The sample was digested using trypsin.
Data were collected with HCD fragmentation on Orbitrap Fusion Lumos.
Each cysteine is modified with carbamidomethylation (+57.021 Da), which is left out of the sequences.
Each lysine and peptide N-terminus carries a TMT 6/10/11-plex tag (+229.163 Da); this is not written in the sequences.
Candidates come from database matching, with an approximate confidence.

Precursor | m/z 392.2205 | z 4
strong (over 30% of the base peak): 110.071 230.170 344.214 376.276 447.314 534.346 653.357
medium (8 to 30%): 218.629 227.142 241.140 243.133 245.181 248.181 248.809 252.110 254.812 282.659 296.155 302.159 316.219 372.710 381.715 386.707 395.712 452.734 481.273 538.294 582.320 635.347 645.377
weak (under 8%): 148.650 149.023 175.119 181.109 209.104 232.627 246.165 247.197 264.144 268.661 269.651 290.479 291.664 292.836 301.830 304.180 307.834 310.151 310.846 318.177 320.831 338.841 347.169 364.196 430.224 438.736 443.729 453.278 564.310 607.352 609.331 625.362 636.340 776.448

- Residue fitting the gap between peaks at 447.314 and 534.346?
  The two peaks differ by 87.032; this matches serine (S), residue mass 87.032.

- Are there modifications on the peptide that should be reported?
  No, nothing to report.

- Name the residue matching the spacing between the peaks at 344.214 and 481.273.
  The spacing comes out at 137.059. That corresponds to histidine (H), residue mass 137.059.

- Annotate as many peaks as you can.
  y1 +K = 376.276; y2 +A = 447.314; y3 +S = 534.346; y5 +NQ = 776.448; b1 +N = 344.214; b2 +H = 481.273; b2²⁺ = 241.140; b3 +T = 582.320; b3²⁺ = 291.664; b4 +A = 653.357; b5²⁺ +H = 395.712; b5³⁺ = 264.144; b6²⁺ +N = 452.734; b6³⁺ = 302.159; y4-NH3 = 645.377; b2-NH3²⁺ = 232.627; b3-H2O = 564.310; b3-H2O²⁺ = 282.659; b4-H2O = 635.347; b4-H2O²⁺ = 318.177; b5-H2O²⁺ = 386.707; b6-H2O²⁺ = 443.729; a1 = 316.219; a2 = 453.278; a4 = 625.362; int(AH-CO) = 181.109; int(AH) = 209.104; int(HN) = 252.110; int(HTA) = 310.151; imm H = 110.071; cleaved tag = 230.170

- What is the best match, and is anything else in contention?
  NHTAHNQSAK (confidence 99%)

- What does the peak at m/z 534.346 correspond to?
  The ion y3 gives the peak at m/z 534.346; it corresponds to the last 3 residues (SAK), charge 1+.

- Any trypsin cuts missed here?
  Zero missed sites.

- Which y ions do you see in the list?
  y1, y2, y3 and y5.